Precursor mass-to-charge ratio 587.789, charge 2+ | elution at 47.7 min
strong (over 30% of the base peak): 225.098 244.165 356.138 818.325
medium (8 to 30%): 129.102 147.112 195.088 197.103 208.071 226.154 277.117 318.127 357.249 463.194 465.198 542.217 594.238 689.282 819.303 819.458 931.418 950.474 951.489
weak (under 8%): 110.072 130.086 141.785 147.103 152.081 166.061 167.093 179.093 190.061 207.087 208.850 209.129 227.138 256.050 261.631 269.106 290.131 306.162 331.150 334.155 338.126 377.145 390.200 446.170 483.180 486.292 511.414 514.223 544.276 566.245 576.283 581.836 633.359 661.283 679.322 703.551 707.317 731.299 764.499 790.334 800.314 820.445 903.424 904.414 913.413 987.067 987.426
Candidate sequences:
  SHMWFEIPK 99%
Chemical formula: C56H79N13O13S
Theoretical neutral mass: 1173.5641 Da
Precursor neutral mass: 1173.563 Da
Order taken from the database: none
Interpreted peaks: b2 at 225.098, y2 at 244.165, b3 at 356.138, b6 at 818.325, y2-H2O at 226.154, y7 at 950.474, int(MWFE) at 594.238, y1-H2O at 129.102, int(WFE) at 463.194, b4 at 542.217, int(MW) at 318.127, a2 at 197.103, b7 at 931.418, y1 at 147.112, b5 at 689.282, int(MWF) at 465.198, y3 at 357.249, int(FE) at 277.117, b2-H2O at 207.087, y5 at 633.359, Imm-H at 110.072, int(FEI) at 390.200, y8^2 at 544.276, b6-H2O at 800.314, b3-H2O at 338.126, int(HM) at 269.106, a4 at 514.223, a6 at 790.334, int(WF) at 334.155, y1-NH3 at 130.086, int(MW-CO) at 290.131, y4 at 486.292, int(WFEI) at 576.283, y2-NH3 at 227.138, int(WF-CO) at 306.162

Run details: The sample material stems from Homo sapiens. Ion dissociation was performed by HCD.